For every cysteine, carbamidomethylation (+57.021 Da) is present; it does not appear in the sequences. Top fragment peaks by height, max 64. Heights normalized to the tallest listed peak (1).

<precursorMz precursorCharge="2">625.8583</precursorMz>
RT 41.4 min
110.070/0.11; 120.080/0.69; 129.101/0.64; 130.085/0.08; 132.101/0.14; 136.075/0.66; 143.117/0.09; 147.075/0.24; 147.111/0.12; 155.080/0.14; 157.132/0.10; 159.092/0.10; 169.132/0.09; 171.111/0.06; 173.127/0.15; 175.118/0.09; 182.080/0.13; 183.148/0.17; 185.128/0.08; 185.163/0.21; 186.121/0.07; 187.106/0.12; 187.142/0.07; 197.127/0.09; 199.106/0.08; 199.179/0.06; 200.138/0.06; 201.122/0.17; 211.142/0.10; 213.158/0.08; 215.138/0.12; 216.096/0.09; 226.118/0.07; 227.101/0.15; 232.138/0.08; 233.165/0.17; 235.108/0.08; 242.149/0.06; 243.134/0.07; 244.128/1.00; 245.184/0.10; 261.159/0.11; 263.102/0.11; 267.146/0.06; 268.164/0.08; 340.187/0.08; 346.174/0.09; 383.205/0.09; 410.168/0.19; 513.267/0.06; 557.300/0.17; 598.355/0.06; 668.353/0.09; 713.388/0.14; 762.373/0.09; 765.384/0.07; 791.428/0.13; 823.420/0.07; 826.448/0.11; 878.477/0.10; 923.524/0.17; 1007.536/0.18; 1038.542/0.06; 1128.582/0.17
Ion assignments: 185.163 [a2] | 557.300 [y5] | 923.524 [y9] | 713.388 [y7] | 175.118 [y1] | 213.158 [b2] | 232.138 [y2] | 1038.542 [y10]
Peptide call: VIDPLGVPLDGR (very likely)
Mods: none | Matched intensity: 11% | Measured neutral mass: 1249.702 Da

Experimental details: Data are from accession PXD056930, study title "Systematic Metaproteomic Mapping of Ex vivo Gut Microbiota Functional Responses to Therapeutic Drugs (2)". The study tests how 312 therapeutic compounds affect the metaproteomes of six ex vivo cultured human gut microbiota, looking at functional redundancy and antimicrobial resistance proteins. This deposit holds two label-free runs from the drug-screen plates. Sample details: organism: human gut metagenome; material: feces (ex vivo cultured gut microbiota). The protease here was trypsin. Acquisition: HCD on Orbitrap Exploris 480.